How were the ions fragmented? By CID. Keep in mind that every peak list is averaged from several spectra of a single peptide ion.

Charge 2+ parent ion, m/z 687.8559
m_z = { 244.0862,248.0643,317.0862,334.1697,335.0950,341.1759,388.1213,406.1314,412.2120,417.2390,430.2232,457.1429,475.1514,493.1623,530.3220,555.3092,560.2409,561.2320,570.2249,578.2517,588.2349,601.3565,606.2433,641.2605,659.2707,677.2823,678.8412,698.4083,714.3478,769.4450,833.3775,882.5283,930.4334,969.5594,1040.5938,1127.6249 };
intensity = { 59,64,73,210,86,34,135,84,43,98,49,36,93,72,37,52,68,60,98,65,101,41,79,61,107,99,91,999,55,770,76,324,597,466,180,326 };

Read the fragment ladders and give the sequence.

Precursor m/z = 687.8559, charge = 2+, neutral mass = 1373.697 Da.

Starting from water plus a proton (19.018), the y series reads from the C-terminus:
y? 417.2390: +398.2212 = a stretch of undetermined residues
y? 530.3220: +113.0830 = L/I
y? 601.3565: +71.0345 = A
y? 698.4083: +97.0518 = P
y? 769.4450: +71.0367 = A
y? 882.5283: +113.0833 = L/I
y? 969.5594: +87.0311 = S
y? 1040.5938: +71.0344 = A
y? 1127.6249: +87.0311 = S
MH+ exceeds the last y ion by 247.08, corresponding to a stretch of undetermined residues

b ions in order from the N-terminus, measured from a proton (1.007):
b? 248.0643: +247.0570 = a stretch of undetermined residues
b? 335.0950: +87.0307 = S
b? 406.1314: +71.0364 = A
b? 493.1623: +87.0309 = S
b? 606.2433: +113.0810 = L/I
b? 677.2823: +71.0390 = A

Sequence with mass gaps: (247.0570 Da)SASLAPAL(398.2212 Da). Any L could be I.

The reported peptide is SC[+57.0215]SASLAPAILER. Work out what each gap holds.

The gap of 247.0570 is SC[+57.0215], calculated 247.063.
The gap of 398.2212 is LER, calculated 398.228.
The whole peptide comes to 1373.697 Da, against 1373.697 measured.

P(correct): 0.99
Annotation:
* 417.24 = y3
* 530.32 = y4
* 601.36 = y5
* 698.41 = y6
* 769.45 = y7
* 882.53 = y8
* 969.56 = y9
* 1040.59 = y10
* 1127.62 = y11
* 248.06 = b2
* 335.10 = b3
* 406.13 = b4
* 493.16 = b5
* 606.24 = b6
* 677.28 = b7
* 555.31 = y11-H2O²⁺
* 317.09 = b3-H2O
* 388.12 = b4-H2O
* 475.15 = b5-H2O
* 588.23 = b6-H2O
* 659.27 = b7-H2O
* 578.25 = a6
* 678.84 = precursor-H2O²⁺